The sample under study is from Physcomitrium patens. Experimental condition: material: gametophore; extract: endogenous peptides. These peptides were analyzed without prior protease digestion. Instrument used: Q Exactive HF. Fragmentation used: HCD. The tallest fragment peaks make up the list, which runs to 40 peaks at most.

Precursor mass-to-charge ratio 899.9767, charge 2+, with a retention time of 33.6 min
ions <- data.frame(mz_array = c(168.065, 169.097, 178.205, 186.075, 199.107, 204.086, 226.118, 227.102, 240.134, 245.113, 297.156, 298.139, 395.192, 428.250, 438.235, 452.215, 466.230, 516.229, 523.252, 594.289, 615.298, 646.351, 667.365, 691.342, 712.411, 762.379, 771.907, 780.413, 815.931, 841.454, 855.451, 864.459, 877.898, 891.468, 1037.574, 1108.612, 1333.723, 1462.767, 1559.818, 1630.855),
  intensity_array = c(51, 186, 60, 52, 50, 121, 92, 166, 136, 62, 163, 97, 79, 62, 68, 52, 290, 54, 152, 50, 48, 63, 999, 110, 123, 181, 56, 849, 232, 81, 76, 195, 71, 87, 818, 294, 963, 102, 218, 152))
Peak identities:
* 169.097 = b2
* 199.107 = internal PE-CO
* 226.118 = internal PQ
* 227.102 = internal PE
* 240.134 = b3
* 297.156 = internal PQA
* 298.139 = internal APE
* 395.192 = internal PAPE
* 428.250 = y5
* 438.235 = a5
* 452.215 = internal PEPQ
* 466.230 = b5
* 523.252 = internal PEPQA
* 667.365 = y13(2+)
* 691.342 = b7
* 712.411 = y7
* 762.379 = b8
* 771.907 = y15-NH3(2+)
* 780.413 = y15(2+)
* 815.931 = y16(2+)
* 841.454 = y8
* 855.451 = b17(2+)
* 864.459 = y17(2+)
* 891.468 = prec-NH3(2+)
* 1037.574 = y10
* 1108.612 = y11
* 1333.723 = y13
* 1462.767 = y14
* 1559.818 = y15
* 1630.855 = y16
Proposed peptide: APAPEPQAPVEQRPAGLA (almost certain)
Mods: none
Theoretical neutral mass: 1797.9373 Da
Precursor mass error: +0.8 ppm
Bonds covered: 11 of 17
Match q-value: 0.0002
Measured neutral mass: 1797.939 Da
Residues the ladder does not order: P6-Q7, P9-V10, Q12-R13, P14-L17